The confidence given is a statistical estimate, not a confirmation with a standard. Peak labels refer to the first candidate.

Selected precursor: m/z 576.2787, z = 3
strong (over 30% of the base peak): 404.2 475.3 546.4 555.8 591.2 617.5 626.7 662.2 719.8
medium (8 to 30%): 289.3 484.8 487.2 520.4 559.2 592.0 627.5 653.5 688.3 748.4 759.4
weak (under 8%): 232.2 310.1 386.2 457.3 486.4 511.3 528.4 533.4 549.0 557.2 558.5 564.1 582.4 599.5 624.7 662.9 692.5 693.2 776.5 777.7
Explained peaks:
- y2 +GR, 232.2
- y3 +G, 289.3
- y4 +D, 404.2
- y5 +A, 475.3
- y6 +A, 546.4
- y7 +A, 617.5
- y8 +A, 688.3
- y9 +A, 759.4
- y12^2 +AAA, 487.2
- y14^2 +SG, 559.2
- b12^2, 484.8
- b13^2 +A, 520.4
- b14^2 +A, 555.8
- b15^2 +A, 591.2
- b16^2 +A, 626.7
- b17^2 +A, 662.2
- b18^2 +D, 719.8
- y4-H2O, 386.2
- y5-H2O, 457.3
- y6-H2O, 528.4
- y7-H2O, 599.5
- b17-H2O^2, 653.5
- b19^2 or y19-H2O^2, 748.4
Call: GRGPGGESGAAAAAAAADGGR [0.99]
Modifications: none | Calculated monoisotopic mass: 1725.8143 Da | Bond coverage: 10 of 20 | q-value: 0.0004 | Stretches of unproven order: G1-E7, S8-G9, G20-R21

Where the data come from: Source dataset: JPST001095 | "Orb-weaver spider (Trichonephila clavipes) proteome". Species sampled: Trichonephila clavipes. Conditions of this sample: material: dragline silk. Enzyme: trypsin. Which instrument? LTQ Orbitrap. Fragment tolerance: 0.5 m/z.